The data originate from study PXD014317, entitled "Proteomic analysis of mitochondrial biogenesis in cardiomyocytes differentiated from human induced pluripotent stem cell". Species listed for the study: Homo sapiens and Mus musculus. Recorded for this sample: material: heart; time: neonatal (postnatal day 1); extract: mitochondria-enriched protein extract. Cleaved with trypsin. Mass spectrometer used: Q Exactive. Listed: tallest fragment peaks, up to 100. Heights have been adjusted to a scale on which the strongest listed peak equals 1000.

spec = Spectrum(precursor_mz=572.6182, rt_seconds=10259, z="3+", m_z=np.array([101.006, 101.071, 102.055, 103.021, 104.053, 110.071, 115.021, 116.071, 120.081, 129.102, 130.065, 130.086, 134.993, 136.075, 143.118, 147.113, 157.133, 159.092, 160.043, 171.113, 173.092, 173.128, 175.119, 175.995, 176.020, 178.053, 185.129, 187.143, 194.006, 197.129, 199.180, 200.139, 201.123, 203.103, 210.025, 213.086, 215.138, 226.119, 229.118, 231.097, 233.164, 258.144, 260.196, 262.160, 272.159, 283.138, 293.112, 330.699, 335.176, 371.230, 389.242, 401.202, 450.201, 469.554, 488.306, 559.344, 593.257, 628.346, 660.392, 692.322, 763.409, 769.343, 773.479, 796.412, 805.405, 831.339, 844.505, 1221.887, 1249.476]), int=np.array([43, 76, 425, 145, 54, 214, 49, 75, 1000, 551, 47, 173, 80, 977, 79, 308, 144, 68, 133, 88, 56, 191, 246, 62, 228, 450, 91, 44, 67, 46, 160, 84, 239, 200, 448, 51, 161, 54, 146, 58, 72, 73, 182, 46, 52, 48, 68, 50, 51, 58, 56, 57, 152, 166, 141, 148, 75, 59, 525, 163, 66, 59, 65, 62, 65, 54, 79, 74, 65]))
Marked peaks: imm. E at 102.055; y(1)-H2O at 129.102; y(1)-NH3 at 130.086; imm. Y at 136.075; y(1) at 147.113; a(2) at 203.103; b(2)-H2O at 213.086; b(2) at 231.097; y(2) at 260.196; int(TAV) at 272.159; y(6)^2 at 330.699; y(3)-H2O at 371.230; y(3) at 389.242; int(TAVE) at 401.202; y(4) at 488.306; y(5) at 559.344; y(6) at 660.392; y(7) at 773.479; y(8) at 844.505
Top candidate: TEEGYYEAITAVELK [near certain, 99%]
Formula: C77H118N16O28
Calculated mass: 1714.8301 Da
Precursor error: +1.5 ppm
Matched intensity: 39%
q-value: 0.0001
Residues whose order the peaks leave open: T1-E2, E3-E7